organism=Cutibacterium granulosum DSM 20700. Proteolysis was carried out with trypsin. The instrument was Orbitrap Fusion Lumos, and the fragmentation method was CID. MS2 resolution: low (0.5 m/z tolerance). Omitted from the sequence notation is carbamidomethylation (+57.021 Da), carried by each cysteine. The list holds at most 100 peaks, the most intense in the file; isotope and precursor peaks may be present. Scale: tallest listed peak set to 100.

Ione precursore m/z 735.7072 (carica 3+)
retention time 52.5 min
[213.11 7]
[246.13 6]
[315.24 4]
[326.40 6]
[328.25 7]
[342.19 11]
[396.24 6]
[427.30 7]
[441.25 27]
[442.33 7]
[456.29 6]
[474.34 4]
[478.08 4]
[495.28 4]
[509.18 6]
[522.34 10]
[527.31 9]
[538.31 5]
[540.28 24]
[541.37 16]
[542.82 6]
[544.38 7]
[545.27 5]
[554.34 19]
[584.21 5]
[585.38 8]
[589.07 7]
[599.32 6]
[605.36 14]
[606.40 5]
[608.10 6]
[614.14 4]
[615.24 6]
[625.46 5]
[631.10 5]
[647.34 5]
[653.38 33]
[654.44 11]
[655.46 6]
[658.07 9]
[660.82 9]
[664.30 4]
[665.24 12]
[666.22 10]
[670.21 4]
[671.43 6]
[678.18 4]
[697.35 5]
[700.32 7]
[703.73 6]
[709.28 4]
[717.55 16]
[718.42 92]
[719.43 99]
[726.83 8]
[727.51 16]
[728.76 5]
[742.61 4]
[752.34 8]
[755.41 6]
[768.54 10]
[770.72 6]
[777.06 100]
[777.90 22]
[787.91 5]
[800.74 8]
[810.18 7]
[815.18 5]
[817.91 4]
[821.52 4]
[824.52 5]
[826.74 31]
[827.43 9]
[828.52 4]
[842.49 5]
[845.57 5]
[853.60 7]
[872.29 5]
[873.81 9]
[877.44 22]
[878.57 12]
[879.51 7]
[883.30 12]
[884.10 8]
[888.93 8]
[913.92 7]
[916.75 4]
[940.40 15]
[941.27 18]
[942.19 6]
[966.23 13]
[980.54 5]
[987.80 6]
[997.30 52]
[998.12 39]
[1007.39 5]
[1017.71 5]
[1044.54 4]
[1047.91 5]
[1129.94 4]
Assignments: y4 605.36 | y12^2 777.06 | y13^2 +V 826.74 | y14^2 +L 883.30 | y16^2 +ID 997.30 | y16^3 665.24 | b2 +VL 213.11 | b4 +ID 441.25 | b5 +L 554.34 | b6 +V 653.38 | y11-18^2 719.43 | y15^2 or y7-17 940.40 | b4 M+1 442.33 | y4 M+1 606.40 | b6 M+1 654.44
Assignment: VLIDLVPNHCSSQHPWFR, probability 99%
Modified residues: only the fixed ones | Molecular formula: C100H149N29O26S | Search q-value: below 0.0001 | Source protein: Alpha-glucosidase/amylase family protein (H641_08090, U1EV41) | Position in protein: 166-183 | Stretches of unproven order: V1-L2, I3-D4, P7-H14, P15-R18